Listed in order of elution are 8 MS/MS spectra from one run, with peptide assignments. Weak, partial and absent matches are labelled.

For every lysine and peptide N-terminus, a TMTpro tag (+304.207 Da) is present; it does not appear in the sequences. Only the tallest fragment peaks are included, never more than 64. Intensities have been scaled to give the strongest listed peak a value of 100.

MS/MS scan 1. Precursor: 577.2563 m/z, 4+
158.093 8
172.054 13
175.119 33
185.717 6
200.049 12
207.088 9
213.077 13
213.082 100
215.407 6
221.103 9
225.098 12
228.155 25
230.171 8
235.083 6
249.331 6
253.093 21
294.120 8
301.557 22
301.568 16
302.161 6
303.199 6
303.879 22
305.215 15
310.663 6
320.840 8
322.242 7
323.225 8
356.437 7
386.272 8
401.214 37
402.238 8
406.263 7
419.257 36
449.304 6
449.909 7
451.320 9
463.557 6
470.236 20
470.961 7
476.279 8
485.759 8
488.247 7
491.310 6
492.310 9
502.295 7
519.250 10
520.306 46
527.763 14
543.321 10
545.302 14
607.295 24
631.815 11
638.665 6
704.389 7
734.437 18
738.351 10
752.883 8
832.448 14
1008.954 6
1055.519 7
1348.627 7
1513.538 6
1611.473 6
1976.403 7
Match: NTPSQHSHS(ph)IQHS(ph)PER
Certainty: 60%
Lower-ranked matches: NTPSQHS(ph)HSIQHS(ph)PER, 35%
These differ only in where the modification sits.
Ion assignments (first sequence):
mz,ion
175.12,y1+
401.21,y3+
419.26,b1+
520.31,b2+
704.39,b4+
832.45,b5+
158.09,y1-NH3+
470.24,y4-H3PO4+
607.30,y5-H3PO4+
502.30,b2-H2O+
631.82,b9-H3PO4++
492.31,a2+
305.22,tag ion

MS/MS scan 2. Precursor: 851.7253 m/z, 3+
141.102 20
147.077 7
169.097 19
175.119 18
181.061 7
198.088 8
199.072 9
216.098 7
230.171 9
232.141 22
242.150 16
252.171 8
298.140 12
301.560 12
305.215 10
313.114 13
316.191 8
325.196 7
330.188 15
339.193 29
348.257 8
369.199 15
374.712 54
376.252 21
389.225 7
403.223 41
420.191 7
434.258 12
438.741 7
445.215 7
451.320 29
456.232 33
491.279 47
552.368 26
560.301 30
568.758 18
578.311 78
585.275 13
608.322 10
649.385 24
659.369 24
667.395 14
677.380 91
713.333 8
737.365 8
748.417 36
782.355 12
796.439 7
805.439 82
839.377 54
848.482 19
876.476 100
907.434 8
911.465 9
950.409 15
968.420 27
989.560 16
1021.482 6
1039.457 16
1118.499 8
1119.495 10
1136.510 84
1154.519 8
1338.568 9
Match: ADSVAGAIQSDPAEGS(ph)QESHGR
Certainty: 99%
Ion assignments:
mz,ion
175.12,y1+
232.14,y2+
369.20,y3+
456.23,y4+
585.28,y5+
713.33,y6+
376.25,b1+
491.28,b2+
578.31,b3+
677.38,b4+
748.42,b5+
805.44,b6+
876.48,b7+
989.56,b8+
782.36,y7-H3PO4+
839.38,y8-H3PO4+
420.19,y8-H3PO4++
968.42,y9-H3PO4+
1039.46,y10-H3PO4+
1136.51,y11-H3PO4+
568.76,y11-H3PO4++
1338.57,y13-H3PO4+
560.30,b3-H2O+
659.37,b4-H2O+
348.26,a1+
649.39,a4+
848.48,a7+
141.10,internal PA-CO
169.10,internal PA
198.09,internal QS-H2O
216.10,internal QS
242.15,internal IQ
298.14,internal PAE
305.22,tag ion

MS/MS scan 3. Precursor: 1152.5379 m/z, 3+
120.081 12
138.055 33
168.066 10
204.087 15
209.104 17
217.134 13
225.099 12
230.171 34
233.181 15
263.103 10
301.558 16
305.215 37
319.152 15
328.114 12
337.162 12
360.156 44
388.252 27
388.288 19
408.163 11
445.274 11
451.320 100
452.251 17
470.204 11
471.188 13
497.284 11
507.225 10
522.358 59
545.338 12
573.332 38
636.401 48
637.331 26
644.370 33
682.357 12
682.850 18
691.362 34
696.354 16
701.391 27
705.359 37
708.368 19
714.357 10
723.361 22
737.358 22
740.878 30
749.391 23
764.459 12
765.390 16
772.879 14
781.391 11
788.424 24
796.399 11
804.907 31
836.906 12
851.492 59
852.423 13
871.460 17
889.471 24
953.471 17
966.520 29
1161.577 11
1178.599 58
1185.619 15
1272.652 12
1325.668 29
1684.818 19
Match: not identified

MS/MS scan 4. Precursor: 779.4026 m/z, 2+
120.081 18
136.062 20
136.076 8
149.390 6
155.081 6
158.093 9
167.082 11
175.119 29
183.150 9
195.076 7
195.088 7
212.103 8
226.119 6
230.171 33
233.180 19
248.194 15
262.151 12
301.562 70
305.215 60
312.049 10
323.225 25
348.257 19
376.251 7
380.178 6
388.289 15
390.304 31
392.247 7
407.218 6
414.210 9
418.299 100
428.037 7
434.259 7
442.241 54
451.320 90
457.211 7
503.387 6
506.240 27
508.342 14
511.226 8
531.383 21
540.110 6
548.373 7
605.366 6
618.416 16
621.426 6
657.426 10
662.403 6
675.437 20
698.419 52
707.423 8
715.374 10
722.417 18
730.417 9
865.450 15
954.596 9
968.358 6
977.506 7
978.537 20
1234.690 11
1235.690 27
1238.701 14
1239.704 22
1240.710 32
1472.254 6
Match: LISGPLS(ph)PM(ox)SR
Certainty: 75%
Ion assignments:
mz,ion
175.12,y1+
262.15,y2+
506.24,y4+
418.30,b1+
531.38,b2+
618.42,b3+
675.44,b4+
158.09,y1-NH3+
442.24,y4-CH4SO+
657.43,b4-H2O+
954.60,b7-H3PO4+
390.30,a1+
503.39,a2+
730.42,prec-H3PO4++
305.22,tag ion

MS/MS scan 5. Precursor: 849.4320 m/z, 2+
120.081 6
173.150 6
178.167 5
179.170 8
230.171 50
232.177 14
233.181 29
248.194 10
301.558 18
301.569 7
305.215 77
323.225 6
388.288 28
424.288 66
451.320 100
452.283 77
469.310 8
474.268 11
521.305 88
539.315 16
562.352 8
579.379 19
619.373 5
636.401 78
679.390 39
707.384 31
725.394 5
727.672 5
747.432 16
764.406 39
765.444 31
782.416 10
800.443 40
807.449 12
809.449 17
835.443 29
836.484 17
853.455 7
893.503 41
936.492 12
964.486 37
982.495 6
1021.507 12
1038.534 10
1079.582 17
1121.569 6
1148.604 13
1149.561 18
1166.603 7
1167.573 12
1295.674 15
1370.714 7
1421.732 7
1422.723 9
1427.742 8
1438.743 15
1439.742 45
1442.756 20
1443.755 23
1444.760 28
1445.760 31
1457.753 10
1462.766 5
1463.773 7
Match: none found

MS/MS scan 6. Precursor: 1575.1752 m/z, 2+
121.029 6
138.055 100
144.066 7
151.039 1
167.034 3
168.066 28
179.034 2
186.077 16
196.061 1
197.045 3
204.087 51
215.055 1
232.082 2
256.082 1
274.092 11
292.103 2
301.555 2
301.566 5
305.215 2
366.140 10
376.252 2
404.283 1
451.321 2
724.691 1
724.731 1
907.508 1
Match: unassigned

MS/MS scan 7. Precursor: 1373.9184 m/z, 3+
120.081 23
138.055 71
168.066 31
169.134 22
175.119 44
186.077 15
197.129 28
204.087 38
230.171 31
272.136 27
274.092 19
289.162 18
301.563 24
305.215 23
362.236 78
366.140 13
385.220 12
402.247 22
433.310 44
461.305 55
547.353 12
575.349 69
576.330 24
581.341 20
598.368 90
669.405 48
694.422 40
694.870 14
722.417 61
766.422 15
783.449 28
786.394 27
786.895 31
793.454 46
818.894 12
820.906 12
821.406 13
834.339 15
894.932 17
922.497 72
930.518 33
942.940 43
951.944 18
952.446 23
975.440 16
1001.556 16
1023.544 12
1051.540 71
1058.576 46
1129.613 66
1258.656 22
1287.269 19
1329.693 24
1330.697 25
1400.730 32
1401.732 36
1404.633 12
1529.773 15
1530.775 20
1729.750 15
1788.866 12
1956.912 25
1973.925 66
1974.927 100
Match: no reliable match

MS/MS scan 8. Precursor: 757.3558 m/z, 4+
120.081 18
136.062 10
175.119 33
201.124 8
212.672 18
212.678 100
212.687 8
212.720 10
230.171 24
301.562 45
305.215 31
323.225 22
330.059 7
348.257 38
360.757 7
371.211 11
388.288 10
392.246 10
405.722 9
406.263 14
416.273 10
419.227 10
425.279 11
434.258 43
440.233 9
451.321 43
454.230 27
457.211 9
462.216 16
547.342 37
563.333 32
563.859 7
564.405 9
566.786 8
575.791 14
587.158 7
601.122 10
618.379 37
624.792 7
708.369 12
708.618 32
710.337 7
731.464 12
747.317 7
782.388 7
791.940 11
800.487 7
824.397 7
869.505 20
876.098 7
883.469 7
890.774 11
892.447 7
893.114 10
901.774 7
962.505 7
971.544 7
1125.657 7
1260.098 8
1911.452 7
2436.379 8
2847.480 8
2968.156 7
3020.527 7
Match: no peptide assigned

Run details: Source species: Mus musculus. Sample details: material: brain. enzyme=trypsin. Acquired on Q Exactive HF with HCD.